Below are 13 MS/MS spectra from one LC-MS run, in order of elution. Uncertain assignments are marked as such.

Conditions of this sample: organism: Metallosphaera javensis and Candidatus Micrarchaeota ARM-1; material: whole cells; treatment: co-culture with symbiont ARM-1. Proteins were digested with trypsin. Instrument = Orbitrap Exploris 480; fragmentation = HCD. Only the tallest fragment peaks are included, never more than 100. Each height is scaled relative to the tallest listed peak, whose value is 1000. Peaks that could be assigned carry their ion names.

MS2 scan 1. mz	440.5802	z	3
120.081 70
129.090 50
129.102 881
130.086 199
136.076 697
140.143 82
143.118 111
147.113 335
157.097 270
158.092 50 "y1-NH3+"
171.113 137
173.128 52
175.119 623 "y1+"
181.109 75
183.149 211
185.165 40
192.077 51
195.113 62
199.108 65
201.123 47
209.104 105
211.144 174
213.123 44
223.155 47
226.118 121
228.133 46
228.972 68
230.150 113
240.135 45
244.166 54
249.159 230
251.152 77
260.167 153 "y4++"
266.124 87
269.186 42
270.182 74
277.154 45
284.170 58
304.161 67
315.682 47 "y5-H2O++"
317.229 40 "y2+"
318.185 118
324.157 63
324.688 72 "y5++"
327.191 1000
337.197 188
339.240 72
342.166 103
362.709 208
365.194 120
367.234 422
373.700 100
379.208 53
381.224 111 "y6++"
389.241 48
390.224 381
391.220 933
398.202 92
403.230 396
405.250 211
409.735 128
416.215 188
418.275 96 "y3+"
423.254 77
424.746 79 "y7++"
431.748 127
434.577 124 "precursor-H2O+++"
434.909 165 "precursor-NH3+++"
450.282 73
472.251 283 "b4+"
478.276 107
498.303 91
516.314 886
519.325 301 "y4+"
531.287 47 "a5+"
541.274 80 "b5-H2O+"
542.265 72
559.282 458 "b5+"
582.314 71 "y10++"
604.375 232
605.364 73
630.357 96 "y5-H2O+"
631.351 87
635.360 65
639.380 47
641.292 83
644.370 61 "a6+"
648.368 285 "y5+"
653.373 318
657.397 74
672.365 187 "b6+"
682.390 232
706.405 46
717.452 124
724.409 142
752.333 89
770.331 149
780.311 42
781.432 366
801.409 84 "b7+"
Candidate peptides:
1. RLSDSLETTK(+14.02)R	90%
Observed mass: 1318.719 Da
Stretches of unproven order: L2-D4

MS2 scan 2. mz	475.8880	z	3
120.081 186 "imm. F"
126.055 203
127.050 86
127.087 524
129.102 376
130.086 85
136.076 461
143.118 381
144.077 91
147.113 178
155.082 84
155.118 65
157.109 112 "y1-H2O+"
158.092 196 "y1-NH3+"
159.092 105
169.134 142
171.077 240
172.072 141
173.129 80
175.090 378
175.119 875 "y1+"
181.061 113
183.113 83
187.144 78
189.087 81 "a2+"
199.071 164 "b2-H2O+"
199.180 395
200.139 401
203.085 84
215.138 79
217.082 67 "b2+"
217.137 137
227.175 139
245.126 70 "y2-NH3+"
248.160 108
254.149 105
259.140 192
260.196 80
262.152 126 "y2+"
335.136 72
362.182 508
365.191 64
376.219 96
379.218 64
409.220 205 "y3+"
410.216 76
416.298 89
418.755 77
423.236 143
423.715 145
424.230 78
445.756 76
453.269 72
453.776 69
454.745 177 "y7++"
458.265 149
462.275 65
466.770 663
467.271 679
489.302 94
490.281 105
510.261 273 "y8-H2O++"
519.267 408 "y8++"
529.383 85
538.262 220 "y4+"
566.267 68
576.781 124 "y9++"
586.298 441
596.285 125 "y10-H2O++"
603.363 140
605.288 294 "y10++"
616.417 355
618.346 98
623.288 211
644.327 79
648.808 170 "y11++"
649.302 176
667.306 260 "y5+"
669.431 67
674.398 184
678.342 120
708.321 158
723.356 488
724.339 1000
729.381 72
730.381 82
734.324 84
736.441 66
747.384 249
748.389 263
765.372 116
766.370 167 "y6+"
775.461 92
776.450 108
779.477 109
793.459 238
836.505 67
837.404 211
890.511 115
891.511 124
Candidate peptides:
1. ESGDEK(+14.02)VEEFSR	85%
Observed mass: 1424.642 Da
Stretches of unproven order: none

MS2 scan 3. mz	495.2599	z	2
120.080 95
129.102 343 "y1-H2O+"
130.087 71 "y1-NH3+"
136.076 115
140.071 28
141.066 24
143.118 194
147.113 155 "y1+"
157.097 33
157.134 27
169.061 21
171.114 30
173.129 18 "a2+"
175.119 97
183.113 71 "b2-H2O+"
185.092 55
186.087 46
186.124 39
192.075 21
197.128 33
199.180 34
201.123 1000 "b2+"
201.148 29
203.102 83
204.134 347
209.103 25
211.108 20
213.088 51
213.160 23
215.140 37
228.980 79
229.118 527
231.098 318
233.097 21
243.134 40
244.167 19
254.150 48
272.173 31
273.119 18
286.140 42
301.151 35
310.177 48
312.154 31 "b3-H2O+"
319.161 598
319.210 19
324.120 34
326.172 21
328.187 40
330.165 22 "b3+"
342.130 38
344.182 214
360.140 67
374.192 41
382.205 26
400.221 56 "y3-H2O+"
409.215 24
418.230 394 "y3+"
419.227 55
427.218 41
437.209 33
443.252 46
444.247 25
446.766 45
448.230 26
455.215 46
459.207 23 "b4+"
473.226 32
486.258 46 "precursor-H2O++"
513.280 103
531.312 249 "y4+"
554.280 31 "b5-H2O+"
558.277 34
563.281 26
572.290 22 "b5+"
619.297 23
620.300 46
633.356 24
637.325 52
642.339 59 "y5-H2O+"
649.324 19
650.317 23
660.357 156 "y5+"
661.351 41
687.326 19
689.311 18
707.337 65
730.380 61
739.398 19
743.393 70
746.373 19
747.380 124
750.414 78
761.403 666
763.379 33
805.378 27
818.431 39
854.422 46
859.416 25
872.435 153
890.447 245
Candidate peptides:
1. SLEELQE(+14.02)K	90%
Observed mass: 988.505 Da
Stretches of unproven order: S1-L2, Q6-E7

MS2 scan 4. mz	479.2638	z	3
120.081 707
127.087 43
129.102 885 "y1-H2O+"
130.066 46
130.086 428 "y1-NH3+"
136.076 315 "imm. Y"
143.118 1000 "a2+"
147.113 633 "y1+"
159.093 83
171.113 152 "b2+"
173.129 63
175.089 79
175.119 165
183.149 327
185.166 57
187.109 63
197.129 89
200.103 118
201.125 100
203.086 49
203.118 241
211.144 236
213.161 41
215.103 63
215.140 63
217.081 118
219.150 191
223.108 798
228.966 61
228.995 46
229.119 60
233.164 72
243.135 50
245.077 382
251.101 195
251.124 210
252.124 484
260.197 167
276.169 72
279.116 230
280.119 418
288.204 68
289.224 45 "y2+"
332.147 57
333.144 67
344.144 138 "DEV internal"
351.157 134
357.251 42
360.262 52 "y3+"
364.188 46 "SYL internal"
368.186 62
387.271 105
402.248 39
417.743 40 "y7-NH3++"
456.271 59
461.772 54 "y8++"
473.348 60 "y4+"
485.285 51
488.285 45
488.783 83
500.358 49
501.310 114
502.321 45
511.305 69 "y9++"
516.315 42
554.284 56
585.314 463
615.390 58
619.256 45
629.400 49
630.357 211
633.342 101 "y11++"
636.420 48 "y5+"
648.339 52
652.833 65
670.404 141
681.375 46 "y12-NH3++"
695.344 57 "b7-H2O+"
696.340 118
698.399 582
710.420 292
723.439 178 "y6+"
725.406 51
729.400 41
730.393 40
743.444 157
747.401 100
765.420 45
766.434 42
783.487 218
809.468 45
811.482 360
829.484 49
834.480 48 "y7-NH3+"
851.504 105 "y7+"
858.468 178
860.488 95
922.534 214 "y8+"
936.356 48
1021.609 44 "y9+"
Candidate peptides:
1. GIDEVAQSYLAK(+14.02)K	90%
Observed mass: 1434.770 Da
Stretches of unproven order: G1-I2, D3-E4

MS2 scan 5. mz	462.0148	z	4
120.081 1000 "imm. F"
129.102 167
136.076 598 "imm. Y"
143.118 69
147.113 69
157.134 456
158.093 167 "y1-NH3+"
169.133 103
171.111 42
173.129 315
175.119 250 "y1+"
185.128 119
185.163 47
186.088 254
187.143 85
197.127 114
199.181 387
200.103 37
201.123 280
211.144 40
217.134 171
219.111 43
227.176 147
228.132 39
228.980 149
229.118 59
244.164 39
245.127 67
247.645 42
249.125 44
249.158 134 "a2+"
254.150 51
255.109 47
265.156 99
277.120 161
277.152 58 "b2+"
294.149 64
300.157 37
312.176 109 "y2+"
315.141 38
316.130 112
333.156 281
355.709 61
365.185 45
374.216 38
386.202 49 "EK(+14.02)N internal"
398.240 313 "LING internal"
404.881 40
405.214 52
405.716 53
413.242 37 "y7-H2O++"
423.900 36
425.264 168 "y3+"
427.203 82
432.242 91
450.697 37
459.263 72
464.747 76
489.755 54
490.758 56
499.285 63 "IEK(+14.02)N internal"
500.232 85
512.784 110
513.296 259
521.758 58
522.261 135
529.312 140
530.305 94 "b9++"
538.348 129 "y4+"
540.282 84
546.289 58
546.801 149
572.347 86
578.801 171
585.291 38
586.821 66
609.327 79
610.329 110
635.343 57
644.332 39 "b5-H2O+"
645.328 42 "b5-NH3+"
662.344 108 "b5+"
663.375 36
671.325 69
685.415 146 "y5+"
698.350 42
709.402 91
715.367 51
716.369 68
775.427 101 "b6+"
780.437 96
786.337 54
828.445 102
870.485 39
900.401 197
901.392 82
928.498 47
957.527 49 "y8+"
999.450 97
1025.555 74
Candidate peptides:
1. YIEK(+14.02)NLINGTFLIHR	65%
2. YIE(+14.02)KNLINGTFLIHR	20%
The peaks do not settle the modification site.
Observed mass: 1844.030 Da

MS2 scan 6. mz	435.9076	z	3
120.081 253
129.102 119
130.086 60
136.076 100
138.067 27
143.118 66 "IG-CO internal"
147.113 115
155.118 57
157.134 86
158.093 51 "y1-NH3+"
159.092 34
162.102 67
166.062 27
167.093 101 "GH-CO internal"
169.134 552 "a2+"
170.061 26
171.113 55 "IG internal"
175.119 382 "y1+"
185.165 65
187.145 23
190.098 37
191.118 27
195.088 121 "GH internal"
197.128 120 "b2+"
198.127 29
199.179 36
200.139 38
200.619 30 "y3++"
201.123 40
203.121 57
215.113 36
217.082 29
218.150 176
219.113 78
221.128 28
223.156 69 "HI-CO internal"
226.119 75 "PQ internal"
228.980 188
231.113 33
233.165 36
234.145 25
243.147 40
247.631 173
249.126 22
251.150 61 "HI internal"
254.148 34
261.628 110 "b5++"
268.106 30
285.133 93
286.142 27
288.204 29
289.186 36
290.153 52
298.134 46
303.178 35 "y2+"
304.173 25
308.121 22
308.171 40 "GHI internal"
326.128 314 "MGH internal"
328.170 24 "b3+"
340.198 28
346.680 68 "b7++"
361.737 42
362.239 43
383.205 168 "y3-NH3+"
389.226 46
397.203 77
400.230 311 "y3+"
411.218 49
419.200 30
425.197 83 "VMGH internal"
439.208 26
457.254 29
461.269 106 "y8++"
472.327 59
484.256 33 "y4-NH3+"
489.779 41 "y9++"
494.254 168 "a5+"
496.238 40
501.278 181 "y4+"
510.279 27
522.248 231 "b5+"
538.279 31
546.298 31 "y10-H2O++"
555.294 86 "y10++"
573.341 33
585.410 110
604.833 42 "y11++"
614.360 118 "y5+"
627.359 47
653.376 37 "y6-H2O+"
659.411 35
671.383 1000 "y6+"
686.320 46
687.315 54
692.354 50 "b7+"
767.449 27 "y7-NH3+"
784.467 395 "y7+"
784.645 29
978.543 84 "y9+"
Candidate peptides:
1. PVMGHIGLTPQR	99%
Observed mass: 1304.701 Da
Stretches of unproven order: none

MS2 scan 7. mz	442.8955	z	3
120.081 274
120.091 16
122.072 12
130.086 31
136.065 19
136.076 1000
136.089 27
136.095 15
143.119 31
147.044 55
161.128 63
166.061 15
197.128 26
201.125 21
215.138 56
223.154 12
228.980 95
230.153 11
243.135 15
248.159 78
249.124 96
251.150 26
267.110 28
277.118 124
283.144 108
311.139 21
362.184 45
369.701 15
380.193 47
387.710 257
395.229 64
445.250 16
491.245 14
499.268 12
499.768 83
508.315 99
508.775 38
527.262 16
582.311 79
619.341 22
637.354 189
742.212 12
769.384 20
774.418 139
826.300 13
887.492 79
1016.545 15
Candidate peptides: no confident match
Observed mass: 1325.665 Da

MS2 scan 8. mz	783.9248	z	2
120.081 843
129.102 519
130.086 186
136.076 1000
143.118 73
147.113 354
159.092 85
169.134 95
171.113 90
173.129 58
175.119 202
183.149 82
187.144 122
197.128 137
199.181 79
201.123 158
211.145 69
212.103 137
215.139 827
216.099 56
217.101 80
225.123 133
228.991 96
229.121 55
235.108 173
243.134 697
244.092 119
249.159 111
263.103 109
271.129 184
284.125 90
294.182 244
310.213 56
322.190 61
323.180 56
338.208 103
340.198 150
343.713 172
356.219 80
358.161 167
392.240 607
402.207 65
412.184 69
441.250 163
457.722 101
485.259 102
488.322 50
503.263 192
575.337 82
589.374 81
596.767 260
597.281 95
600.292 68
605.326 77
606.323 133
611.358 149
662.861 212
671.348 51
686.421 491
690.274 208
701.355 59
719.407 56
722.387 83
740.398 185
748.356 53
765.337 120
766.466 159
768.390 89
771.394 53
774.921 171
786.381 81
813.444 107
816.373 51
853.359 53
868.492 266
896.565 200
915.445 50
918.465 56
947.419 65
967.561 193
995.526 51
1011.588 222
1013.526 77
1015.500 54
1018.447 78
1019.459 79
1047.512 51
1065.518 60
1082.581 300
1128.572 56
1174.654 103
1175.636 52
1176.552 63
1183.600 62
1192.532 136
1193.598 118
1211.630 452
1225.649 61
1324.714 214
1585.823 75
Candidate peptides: no reliable match
Observed mass: 1565.835 Da

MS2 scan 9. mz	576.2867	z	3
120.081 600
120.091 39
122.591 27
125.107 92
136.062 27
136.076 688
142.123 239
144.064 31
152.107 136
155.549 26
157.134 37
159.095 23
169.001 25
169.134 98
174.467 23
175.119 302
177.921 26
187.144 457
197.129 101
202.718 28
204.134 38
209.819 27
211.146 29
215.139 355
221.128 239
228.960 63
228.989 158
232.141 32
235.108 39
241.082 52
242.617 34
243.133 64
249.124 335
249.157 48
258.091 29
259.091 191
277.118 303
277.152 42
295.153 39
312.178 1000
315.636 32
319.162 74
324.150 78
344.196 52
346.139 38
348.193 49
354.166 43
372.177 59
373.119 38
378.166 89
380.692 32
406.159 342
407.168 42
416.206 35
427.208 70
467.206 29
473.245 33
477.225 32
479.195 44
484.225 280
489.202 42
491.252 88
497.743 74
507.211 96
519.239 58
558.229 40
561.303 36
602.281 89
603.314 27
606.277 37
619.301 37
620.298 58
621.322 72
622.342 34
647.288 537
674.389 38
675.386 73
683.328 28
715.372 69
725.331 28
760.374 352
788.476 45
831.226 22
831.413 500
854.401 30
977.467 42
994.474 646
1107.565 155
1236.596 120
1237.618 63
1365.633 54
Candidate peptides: not identified
Observed mass: 1725.838 Da

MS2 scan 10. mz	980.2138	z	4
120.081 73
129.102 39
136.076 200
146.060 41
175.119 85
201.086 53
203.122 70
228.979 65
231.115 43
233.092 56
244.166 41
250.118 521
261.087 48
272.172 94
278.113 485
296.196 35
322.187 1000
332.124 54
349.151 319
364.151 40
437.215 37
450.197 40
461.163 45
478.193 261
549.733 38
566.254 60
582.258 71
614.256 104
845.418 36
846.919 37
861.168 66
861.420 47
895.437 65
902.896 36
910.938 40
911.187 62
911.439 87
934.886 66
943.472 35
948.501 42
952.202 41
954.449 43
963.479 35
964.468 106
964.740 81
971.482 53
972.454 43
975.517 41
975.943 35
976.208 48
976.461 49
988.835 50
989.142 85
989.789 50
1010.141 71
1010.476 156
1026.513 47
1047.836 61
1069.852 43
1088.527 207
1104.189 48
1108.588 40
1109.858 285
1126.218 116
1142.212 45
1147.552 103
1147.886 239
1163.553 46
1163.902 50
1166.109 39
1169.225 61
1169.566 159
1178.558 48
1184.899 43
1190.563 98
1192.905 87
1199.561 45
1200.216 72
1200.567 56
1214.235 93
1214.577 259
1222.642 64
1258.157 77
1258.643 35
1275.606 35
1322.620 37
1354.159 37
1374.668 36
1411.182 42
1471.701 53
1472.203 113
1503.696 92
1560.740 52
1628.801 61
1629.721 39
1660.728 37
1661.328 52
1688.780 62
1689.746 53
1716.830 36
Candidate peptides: unassigned
Observed mass: 3916.826 Da

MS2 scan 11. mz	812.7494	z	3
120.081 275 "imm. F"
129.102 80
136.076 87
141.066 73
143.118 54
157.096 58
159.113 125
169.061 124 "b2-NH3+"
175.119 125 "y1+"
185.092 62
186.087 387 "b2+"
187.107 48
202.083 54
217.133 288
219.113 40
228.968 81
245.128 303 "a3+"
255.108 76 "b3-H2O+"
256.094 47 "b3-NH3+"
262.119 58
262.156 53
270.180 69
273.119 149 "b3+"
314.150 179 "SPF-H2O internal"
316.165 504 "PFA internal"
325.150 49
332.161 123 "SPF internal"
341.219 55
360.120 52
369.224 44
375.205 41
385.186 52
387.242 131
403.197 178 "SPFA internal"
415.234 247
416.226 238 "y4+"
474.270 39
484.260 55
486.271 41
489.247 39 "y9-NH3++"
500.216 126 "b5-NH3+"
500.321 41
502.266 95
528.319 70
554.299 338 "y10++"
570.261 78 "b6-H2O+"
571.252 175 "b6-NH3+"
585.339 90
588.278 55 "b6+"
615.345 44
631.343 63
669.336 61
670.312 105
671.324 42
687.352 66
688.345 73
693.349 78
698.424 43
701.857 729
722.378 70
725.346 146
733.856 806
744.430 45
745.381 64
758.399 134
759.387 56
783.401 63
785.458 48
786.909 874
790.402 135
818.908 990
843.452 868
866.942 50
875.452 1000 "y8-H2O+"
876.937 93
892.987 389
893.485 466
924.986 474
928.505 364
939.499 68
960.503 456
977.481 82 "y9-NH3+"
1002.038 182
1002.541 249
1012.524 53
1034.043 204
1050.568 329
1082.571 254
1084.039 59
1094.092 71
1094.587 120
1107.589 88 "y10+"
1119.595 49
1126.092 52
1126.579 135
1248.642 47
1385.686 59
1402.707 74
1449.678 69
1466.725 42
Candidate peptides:
1. ANSPFAILGIPMDITSSFRPGSR isolated at M+2	85%
Observed mass: 2435.226 Da (M+2 peak)
Stretches of unproven order: A1-N2, P4-A6, I7-D13, I14-R19, P20-S22

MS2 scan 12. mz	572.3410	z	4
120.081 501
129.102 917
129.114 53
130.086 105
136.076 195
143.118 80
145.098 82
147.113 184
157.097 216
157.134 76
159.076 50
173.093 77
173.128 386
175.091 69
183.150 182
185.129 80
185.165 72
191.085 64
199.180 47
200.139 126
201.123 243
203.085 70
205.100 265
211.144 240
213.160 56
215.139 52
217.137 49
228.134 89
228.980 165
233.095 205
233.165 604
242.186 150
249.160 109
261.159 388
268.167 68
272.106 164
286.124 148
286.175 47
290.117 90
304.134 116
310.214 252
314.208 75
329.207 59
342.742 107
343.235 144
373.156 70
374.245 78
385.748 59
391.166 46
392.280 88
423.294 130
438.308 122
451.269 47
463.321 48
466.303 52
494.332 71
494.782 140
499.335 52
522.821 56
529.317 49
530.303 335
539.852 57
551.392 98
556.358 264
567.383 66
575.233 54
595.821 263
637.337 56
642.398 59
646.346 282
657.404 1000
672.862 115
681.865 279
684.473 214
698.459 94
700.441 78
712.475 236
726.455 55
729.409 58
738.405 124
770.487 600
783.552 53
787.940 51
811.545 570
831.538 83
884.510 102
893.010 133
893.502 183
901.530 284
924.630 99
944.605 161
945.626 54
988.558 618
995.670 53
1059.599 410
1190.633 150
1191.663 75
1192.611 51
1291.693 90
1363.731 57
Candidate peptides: none found
Observed mass: 2285.335 Da

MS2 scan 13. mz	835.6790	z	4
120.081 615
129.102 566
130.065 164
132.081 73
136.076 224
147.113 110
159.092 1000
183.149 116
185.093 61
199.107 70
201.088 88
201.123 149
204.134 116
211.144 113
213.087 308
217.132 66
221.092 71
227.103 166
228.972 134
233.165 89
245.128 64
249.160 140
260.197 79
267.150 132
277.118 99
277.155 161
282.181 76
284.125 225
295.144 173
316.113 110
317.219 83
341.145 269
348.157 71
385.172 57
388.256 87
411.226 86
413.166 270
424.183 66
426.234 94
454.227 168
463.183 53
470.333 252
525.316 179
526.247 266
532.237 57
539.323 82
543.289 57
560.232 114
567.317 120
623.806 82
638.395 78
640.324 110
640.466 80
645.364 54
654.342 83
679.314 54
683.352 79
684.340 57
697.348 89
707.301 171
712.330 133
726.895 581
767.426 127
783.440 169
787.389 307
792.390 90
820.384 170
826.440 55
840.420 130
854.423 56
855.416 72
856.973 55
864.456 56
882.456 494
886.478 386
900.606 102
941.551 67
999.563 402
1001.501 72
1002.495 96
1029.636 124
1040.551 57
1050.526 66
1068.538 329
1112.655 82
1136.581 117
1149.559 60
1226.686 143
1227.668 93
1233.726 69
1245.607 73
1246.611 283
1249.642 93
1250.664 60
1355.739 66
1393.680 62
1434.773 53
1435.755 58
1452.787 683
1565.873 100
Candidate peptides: no confident match
Observed mass: 3338.687 Da